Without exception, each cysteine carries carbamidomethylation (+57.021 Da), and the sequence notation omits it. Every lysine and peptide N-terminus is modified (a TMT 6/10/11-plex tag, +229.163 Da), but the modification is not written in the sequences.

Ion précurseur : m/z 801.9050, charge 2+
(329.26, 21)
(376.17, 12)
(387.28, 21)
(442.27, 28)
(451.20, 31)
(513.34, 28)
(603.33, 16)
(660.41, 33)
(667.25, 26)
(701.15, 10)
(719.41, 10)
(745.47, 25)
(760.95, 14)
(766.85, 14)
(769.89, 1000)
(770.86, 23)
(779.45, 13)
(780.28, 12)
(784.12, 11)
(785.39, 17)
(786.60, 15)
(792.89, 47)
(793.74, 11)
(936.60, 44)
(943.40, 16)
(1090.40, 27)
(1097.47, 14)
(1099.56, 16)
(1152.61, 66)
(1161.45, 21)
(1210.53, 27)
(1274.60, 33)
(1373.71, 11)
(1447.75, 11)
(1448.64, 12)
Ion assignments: 451.20 = y3 +M(+15.99)ER; 667.25 = y5 +TD; 1090.40 = y8 +FFE; 1161.45 = y9 +A; 1274.60 = y10 +L; 329.26 = b1 +V; 442.27 = b2 +L; 513.34 = b3 +A; 660.41 = b4 +F; 936.60 = b6 +FE; 1152.61 = b8 +TD; 792.89 = precursor-H2O(2+)
Peptide: VLAFFETDM(+15.99)ER
How sure: secure
Molecular formula: C69[13C]4H112N15[15N]O22S
Share of listed intensity explained: 23%
Protein: KIF-binding protein (KIFBP, Q96EK5)
Residues: 432-442

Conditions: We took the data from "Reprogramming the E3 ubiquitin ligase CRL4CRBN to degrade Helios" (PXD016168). Source species: Homo sapiens. Sample details: run type: fraction series; strain: Jurkat; material: cells; health: T-cell acute lymphoblastic leukemia cell line; time: 4 hours; tmt channels: vehicle (DMSO) x3, ALV1 1 µM, ALV2 1 µM; fraction: 9. Proteins were cut into peptides with trypsin. Precursors were fragmented using CID; instrument: Orbitrap Fusion Lumos. The fragment scans are low resolution (about ±0.5 m/z).